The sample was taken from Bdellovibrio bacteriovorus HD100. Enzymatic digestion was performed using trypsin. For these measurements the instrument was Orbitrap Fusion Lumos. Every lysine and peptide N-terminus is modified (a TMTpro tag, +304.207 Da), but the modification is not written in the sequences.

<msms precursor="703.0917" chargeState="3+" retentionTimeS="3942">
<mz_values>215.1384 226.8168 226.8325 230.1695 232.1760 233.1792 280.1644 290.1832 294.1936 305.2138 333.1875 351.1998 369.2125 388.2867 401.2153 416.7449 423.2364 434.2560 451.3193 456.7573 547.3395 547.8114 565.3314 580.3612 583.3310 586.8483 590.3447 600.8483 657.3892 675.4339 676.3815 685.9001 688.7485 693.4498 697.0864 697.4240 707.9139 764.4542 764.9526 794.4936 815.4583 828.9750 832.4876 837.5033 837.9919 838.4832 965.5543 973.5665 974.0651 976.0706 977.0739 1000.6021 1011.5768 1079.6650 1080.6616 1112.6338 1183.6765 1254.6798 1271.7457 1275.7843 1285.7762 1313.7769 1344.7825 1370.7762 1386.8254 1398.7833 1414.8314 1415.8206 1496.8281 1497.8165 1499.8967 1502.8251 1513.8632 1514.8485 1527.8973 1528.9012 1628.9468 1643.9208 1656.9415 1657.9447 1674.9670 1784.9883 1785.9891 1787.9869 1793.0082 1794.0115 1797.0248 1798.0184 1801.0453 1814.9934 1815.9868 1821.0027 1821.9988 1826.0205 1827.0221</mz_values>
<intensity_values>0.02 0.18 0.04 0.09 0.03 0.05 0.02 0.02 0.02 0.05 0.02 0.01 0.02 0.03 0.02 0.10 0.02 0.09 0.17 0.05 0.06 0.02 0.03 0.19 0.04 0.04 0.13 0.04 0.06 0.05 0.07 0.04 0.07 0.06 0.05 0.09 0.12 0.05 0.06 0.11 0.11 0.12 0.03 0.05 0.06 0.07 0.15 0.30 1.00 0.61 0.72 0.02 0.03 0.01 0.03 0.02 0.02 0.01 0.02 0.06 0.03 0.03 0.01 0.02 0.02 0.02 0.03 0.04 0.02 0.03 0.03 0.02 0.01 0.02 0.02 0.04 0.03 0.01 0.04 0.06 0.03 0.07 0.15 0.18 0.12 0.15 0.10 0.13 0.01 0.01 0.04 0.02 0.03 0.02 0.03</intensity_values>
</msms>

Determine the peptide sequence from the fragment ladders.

The 3+ precursor at m/z 703.0917 corresponds to a neutral mass of 2106.253 Da.

Reading the y ions from the C-terminus, with water plus a proton (19.018) as the start:
y1 451.3193: +432.3015 = K(+304.21)
y2 580.3612: +129.0419 = E
y3 693.4498: +113.0886 = L/I
y4 794.4936: +101.0438 = T
y(n) 1079.6650: +285.1714 = a gap that this step does not resolve
y(n) 1275.7843: +196.1193 = perhaps P + V (order unknown)
What is left from the last y ion to MH+: 831.48 = a gap that this step does not resolve

b series | from N-terminus | start H+ (1.007):
b1 434.2560: +433.2487 = E with the terminal +304.21
b2 547.3395: +113.0835 = L/I
b3 676.3815: +129.0420 = E
b4 832.4876: +156.1061 = R
b(n) 1313.7769: +481.2893 = a gap that this step does not resolve
b(n) 1414.8314: +101.0545 = T
b(n) 1527.8973: +113.0659 = L/I
b(n) 1656.9415: +129.0442 = E
What is left from the last b ion to MH+ less water: 432.31 = K(+304.21)

Reading, N- to C-terminus: ELER[196.1193][285.1714]TLEK (unresolved stretches are given as masses). L = Leu or Ile.

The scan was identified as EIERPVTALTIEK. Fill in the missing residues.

Gap 196.1193 -> PV (196.121)
Gap 285.1714 -> TAL (285.169)
Calculated mass 2106.255 Da; observed 2106.253 Da.

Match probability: 0.99
Peak annotations:
mz,ion
451.32,y1
580.36,y2
693.45,y3
794.49,y4
1079.67,y7
1275.78,y9
837.50,y12^2
434.26,b1
547.34,b2
676.38,b3
832.49,b4
416.74,b4^2
565.33,b7^2
600.85,b8^2
1313.78,b9
657.39,b9^2
1414.83,b10
707.91,b10^2
1527.90,b11
764.45,b11^2
1656.94,b12
828.98,b12^2
675.43,y3-H2O
815.46,b4-NH3
456.76,b5-NH3^2
1011.58,b6-NH3
1112.63,b7-NH3
1285.78,a9
1386.83,a10
1628.95,a12
697.09,precursor-H2O^3
697.42,precursor-NH3^3
369.21,int. PVTA
305.21,cleaved tag
764.95,b11^2+i
1657.94,b12+i